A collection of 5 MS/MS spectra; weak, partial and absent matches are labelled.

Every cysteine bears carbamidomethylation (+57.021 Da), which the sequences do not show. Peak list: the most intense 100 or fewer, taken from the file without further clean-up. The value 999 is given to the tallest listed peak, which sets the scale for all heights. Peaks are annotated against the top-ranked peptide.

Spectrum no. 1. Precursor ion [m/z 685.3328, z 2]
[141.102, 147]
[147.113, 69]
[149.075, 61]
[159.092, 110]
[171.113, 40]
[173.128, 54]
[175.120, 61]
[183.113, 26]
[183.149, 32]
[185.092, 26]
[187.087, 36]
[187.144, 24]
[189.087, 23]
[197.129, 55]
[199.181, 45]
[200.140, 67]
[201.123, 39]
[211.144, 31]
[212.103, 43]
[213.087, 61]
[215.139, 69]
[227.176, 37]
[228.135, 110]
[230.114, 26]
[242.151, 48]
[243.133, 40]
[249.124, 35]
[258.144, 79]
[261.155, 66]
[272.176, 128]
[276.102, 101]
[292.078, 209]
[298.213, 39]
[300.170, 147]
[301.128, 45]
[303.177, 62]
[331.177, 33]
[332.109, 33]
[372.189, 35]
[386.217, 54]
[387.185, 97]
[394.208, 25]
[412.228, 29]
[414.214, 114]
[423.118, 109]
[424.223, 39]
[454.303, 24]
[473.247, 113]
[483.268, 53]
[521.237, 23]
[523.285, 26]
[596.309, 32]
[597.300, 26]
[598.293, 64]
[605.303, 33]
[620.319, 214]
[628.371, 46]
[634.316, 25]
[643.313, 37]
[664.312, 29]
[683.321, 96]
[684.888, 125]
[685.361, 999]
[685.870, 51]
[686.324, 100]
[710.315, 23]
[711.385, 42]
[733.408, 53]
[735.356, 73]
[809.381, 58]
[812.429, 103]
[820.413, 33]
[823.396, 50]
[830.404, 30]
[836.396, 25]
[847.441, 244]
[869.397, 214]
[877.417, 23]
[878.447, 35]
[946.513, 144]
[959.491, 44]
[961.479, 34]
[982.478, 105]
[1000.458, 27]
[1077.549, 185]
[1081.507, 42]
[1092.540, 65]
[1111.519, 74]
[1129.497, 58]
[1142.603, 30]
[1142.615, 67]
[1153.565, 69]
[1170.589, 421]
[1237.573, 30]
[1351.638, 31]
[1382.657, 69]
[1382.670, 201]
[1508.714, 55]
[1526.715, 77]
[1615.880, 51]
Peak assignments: 147.11 is y1 | 261.16 is y2 | 424.22 is y3 | 523.29 is y4 | 683.32 is y5 | 869.40 is y6 | 982.48 is y7 | 1111.52 is y8 | 258.14 is b3 | 387.19 is b4 | 159.09 is W immonium
Rank 1: SGLEIWCVYNK as its M+1 isotope [highly likely]
Formula: C62H93N15O18S
Calculated monoisotopic mass: 1367.6544 Da

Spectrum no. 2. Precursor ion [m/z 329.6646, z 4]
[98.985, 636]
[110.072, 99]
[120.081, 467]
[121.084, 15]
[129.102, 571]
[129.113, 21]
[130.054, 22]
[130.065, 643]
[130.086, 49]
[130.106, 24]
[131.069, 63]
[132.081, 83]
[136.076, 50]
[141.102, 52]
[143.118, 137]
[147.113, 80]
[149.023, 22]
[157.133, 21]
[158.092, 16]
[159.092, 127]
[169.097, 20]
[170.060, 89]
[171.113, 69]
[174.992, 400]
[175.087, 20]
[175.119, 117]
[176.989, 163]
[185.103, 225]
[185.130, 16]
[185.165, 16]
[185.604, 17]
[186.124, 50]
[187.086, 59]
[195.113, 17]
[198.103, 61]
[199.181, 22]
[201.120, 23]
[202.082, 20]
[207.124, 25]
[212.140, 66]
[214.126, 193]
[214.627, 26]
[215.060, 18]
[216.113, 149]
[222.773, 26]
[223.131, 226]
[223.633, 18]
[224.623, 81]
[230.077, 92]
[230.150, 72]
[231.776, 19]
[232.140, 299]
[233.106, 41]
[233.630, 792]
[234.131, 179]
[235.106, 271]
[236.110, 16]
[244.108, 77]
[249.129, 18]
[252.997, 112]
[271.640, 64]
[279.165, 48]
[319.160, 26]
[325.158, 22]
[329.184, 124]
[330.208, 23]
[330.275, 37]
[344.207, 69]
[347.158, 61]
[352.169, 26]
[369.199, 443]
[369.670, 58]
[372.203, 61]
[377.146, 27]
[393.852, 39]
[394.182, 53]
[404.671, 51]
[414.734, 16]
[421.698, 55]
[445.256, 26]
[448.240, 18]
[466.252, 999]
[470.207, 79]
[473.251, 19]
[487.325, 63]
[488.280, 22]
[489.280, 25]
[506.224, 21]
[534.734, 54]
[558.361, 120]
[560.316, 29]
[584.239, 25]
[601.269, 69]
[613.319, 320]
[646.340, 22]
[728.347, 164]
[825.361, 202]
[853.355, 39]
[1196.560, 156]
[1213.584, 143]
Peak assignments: 175.12 is y1 | 232.14 is y2 | 369.20 is y3 | 185.10 is y3++ | 466.25 is y4 | 233.63 is y4++ | 613.32 is y5 | 728.35 is y6 | 421.70 is y7++ | 1213.58 is y10 | 230.15 is b2 | 473.25 is b4 | 158.09 is y1-NH3 | 352.17 is y3-NH3 | 448.24 is y4-H2O | 825.36 is y7-NH3 | 506.22 is y8-NH3++ | 534.73 is y9-NH3++ | 1196.56 is y10-NH3 | 212.14 is b2-H2O | 445.26 is a4 | 325.16 is p-NH3++++ | 186.12 is KG internal | 202.08 is ND-CO internal | 216.11 is GW-CO internal | 230.08 is ND internal | 244.11 is GW internal | 372.20 is KGW internal | 377.15 is NDF internal | 110.07 is H immonium | 120.08 is F immonium | 129.11 is R immonium | 159.09 is W immonium | 121.08 is F immonium M+1 | 185.60 is y3++ M+1 | 234.13 is y4++ M+1
Rank 1: TKGWNDFPHGR as its M+1 isotope [almost certain]
Formula: C59H83N19O16
Calculated monoisotopic mass: 1313.6265 Da

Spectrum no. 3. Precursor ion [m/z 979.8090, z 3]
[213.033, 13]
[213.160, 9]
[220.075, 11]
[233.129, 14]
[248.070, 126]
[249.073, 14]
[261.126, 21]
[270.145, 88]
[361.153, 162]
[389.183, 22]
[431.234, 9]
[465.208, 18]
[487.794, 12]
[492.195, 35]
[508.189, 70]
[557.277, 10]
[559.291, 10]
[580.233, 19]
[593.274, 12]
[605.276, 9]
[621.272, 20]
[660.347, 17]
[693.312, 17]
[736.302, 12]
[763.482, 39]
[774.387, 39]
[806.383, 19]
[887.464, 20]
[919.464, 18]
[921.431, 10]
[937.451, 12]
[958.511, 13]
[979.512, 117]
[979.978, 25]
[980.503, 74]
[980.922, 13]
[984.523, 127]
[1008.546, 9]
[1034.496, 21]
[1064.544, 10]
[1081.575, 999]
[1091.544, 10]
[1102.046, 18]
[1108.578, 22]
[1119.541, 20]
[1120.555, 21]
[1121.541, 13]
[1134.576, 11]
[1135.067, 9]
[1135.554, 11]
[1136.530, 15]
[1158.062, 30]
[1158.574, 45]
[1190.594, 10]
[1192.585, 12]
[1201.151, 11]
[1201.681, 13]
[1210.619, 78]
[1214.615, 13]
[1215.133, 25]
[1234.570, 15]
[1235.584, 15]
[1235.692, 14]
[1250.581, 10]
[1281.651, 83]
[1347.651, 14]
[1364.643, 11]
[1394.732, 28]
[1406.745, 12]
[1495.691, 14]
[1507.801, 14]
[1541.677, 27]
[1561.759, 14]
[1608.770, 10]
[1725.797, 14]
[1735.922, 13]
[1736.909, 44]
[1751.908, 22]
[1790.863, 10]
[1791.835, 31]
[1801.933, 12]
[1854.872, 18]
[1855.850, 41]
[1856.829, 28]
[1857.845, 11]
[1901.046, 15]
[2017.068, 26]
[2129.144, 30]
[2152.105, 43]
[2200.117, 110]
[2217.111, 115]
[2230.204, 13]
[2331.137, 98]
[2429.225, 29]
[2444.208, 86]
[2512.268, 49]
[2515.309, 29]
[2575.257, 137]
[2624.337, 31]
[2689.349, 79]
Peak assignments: 431.23 is y3 | 559.29 is y4 | 660.35 is y5 | 774.39 is y6 | 887.46 is y7 | 984.52 is y8 | 1081.58 is y9 | 1210.62 is y10 | 1281.65 is y11 | 1394.73 is y12 | 1507.80 is y13 | 1735.92 is y15 | 2200.12 is y19 | 1158.06 is y20++ | 1214.62 is y21++ | 2575.26 is y22 | 248.07 is b2 | 361.15 is b3 | 508.19 is b4 | 621.27 is b5 | 736.30 is b6 | 1541.68 is b13 | 1725.80 is b15 | 1064.54 is y9-NH3 | 1192.59 is y10-H2O | 1091.54 is y19-H2O++ | 2624.34 is y23-CH4SO | 557.28 is b5-CH4SO | 220.08 is a2 | 593.27 is a5 | 261.13 is LM[Oxidation] internal | 465.21 is PTEH internal | 249.07 is b2 M+1 | 1158.57 is y20++ M+1
Rank 1: SCLM[Oxidation]IDPTEHPMLLAEPPLNTQQQR as its M+2 isotope [almost certain]
Formula: C124H203N35O41S3
Calculated monoisotopic mass: 2934.4038 Da

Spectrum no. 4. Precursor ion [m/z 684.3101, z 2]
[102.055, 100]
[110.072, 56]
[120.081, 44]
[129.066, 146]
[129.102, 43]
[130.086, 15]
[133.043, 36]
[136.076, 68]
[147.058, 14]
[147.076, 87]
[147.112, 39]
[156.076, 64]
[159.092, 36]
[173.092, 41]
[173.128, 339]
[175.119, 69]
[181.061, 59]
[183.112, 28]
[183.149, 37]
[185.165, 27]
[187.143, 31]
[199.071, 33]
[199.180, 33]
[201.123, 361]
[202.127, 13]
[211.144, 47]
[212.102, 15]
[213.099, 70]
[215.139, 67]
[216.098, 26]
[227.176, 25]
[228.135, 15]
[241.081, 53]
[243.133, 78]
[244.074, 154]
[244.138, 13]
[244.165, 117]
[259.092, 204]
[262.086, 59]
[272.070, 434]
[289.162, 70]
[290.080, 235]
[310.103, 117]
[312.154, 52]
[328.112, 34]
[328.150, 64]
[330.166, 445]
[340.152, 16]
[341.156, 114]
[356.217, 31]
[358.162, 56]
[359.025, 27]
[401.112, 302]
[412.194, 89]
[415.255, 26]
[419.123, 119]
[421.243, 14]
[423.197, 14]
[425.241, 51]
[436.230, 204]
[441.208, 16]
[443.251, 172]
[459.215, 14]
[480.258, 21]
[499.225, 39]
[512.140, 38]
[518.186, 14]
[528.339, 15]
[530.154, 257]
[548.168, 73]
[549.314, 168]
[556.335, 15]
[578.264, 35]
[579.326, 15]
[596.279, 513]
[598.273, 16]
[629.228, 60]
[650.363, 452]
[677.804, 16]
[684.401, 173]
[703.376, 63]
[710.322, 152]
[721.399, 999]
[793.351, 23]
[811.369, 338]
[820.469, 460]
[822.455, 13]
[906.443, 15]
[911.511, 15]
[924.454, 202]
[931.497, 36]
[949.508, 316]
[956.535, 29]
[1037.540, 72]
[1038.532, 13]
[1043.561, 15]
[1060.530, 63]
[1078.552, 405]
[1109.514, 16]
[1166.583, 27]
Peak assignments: 175.12 is y1 | 289.16 is y2 | 436.23 is y3 | 549.31 is y4 | 650.36 is y5 | 721.40 is y6 | 820.47 is y7 | 949.51 is y8 | 1078.55 is y9 | 290.08 is b2 | 419.12 is b3 | 548.17 is b4 | 931.50 is y8-H2O | 272.07 is b2-H2O | 401.11 is b3-H2O | 530.15 is b4-H2O | 629.23 is b5-H2O | 102.06 is a1 | 262.09 is a2 | 173.09 is AT internal | 187.14 is TL-CO internal | 215.14 is TL internal | 241.08 is EE-H2O internal | 259.09 is EE internal | 340.15 is EEV-H2O internal | 358.16 is EEV internal | 120.08 is F immonium | 133.04 is C(cam) immonium
Rank 1: ECEEVATLFNR [highly likely]
Formula: C57H90N16O21S
Calculated monoisotopic mass: 1366.6187 Da

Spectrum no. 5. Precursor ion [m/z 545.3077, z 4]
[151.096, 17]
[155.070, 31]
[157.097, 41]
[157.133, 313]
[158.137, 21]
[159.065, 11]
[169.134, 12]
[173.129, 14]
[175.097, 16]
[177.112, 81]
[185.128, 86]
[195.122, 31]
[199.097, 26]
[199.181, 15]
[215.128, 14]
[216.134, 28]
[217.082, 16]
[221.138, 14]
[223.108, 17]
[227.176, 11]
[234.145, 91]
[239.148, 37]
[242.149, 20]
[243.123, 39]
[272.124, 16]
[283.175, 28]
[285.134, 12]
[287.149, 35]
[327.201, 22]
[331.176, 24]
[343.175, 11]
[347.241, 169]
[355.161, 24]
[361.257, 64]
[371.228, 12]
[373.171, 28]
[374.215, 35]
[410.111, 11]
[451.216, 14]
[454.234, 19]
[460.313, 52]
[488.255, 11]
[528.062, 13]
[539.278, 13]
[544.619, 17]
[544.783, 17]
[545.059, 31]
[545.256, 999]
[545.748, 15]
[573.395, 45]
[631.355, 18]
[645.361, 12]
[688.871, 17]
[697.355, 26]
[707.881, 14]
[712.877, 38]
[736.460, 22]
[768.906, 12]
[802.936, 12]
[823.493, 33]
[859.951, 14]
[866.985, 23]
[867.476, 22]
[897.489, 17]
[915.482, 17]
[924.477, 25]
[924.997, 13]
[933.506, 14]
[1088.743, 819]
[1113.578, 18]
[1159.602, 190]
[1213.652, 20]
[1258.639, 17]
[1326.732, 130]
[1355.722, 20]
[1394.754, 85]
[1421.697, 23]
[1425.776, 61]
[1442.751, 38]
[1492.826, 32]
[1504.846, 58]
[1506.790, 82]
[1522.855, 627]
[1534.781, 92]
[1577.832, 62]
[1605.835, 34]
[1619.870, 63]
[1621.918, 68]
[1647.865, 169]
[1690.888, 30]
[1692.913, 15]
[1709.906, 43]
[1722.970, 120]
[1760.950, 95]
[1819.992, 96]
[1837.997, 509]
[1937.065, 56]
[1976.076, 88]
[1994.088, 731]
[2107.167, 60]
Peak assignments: no assignments
Rank 1: no peptide assigned

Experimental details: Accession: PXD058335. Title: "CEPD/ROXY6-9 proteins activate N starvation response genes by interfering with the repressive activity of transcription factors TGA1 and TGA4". Species of origin: Arabidopsis thaliana. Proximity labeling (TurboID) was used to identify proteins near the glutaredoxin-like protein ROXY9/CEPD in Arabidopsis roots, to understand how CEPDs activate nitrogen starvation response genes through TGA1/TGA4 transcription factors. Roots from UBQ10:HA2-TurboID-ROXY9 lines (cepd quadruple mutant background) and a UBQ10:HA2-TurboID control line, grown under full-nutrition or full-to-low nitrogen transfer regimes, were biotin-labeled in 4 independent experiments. The digesting enzyme was trypsin. The experiment used Q Exactive HF as its mass spectrometer. The software merged each recognised isotope cluster into one peak at charge 1.